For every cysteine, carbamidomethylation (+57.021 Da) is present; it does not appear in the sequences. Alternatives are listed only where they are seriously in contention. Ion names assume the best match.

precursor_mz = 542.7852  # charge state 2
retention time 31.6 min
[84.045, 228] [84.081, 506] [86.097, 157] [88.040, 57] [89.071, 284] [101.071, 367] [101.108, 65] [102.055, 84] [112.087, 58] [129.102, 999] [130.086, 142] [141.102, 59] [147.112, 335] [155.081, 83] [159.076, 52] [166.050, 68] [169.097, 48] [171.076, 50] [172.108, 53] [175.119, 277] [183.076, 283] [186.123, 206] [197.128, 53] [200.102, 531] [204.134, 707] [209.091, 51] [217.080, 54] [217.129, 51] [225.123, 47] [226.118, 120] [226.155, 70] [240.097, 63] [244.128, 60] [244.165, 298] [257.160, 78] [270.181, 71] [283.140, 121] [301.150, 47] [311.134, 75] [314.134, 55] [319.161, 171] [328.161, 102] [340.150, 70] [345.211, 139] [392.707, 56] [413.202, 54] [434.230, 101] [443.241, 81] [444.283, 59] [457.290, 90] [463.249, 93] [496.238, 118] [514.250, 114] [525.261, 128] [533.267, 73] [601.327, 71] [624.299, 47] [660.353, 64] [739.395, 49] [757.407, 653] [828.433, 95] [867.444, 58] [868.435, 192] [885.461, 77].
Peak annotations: imm E-H2O = 84.045, imm K-NH3 = 84.081, imm Q = 101.071, imm K = 101.108, imm E = 102.055, y1-H2O = 129.102, y1-NH3 = 130.086, y1 = 147.112, a2 = 172.108, b2-NH3 = 183.076, b2 = 200.102, y2-H2O = 226.155, y2 = 244.165, b3-NH3 = 311.134, internal-PSE = 314.134, b3 = 328.161, y3 = 345.211, internal-PSEV = 413.202, y8-H2O²⁺ = 434.230, y8²⁺ = 443.241, y4 = 444.283, internal-PSEVT = 514.250, y6 = 660.353, y7-H2O = 739.395, y7 = 757.407, y8-H2O = 867.444, y8-NH3 = 868.435, y8 = 885.461
ID: AQQPSEVTPK (99%)
PTMs: none; Matched intensity: 60%; Residues the ladder does not order: A1-Q2, S5-E6

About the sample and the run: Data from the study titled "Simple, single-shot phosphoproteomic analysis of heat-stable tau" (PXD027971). Species in the dataset: Macaca mulatta and Rattus norvegicus. Sample details: material: dorsolateral prefrontal cortex; time: 19.5 years of age; age group: aged, low tau phosphorylation; extract: heat-stable fraction, total lysate (unenriched). Digested with trypsin. MS/MS acquired on Q Exactive.